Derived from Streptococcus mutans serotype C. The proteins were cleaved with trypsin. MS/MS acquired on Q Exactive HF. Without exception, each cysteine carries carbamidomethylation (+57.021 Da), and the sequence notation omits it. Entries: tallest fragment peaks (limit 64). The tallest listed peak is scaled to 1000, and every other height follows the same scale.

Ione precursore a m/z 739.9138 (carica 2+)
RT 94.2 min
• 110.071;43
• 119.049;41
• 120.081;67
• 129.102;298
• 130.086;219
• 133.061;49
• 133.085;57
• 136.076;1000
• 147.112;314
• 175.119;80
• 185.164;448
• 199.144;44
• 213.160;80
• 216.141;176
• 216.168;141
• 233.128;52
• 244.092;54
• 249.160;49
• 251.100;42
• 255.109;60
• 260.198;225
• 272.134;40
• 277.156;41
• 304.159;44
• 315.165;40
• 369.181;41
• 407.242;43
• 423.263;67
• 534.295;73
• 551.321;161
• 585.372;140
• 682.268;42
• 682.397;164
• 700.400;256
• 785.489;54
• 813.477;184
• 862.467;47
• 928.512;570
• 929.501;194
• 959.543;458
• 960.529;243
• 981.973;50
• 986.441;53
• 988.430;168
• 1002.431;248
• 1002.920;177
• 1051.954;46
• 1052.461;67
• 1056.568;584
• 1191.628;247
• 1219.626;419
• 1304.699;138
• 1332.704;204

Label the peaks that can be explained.
129.102 y1-H2O; 130.086 y1-NH3; 136.076 imm. Y; 147.112 y1; 244.092 int DQ; 249.160 int YI-CO; 255.109 b2-NH3; 260.198 y2; 272.134 b2; 277.156 int YI; 407.242 b7^2; 423.263 y3; 534.295 y4-NH3; 551.321 y4; 682.397 y11^2; 700.400 b6; 785.489 a7; 813.477 b7; 928.512 b8; 1056.568 b9; 1191.628 a10; 1219.626 b10; 1332.704 b11

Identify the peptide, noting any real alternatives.
DRLTTILDQYIK - secure, 99%